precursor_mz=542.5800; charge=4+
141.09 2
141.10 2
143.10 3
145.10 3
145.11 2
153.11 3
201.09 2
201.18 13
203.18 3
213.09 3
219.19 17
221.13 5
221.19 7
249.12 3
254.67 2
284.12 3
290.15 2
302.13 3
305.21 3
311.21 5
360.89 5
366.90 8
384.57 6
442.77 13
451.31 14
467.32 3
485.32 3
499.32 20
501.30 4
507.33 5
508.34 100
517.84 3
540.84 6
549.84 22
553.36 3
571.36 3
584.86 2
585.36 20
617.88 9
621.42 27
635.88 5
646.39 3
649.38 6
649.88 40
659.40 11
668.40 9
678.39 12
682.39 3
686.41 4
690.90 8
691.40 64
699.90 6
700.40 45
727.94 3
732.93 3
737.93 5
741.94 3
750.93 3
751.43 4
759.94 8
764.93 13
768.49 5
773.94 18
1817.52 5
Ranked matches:
* (itraq8)-M(ox)K(itraq8)LTAETFLGK(itraq8): 0.99
Mods: an iTRAQ 8-plex tag on the N-terminus, oxidation on M1, an iTRAQ 8-plex tag on K2 and an iTRAQ 8-plex tag on K11; Formula: C77[13C]21H167N22[15N]3O26S; Error: +2.7 ppm; Cleavages seen: 9 of 10; Observed mass: 2166.291 Da; Order taken from the database: M1-K2
Interpreted peaks:
internal AE	201.09
internal TF-CO	221.13
internal TF	249.12
y2++	254.67
internal TAE-H2O	284.12
internal TAE	302.13
cleaved tag	305.21
y3++	311.21
b2++	442.77
y1	451.31
b3++	499.32
y2	508.34
b4-H2O++	540.84
b4++	549.84
b5++	585.36
y3	621.42
b6++	649.88
b7-H2O++	691.40
b7++	700.40
b8-H2O++	764.93
y4	768.49
b8++	773.94

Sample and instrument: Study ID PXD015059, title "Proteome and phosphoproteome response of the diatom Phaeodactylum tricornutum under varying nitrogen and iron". Source organism: Phaeodactylum tricornutum. Experimental condition: material: cells; fraction: fraction 4. Instrument for these spectra: LTQ Orbitrap Velos.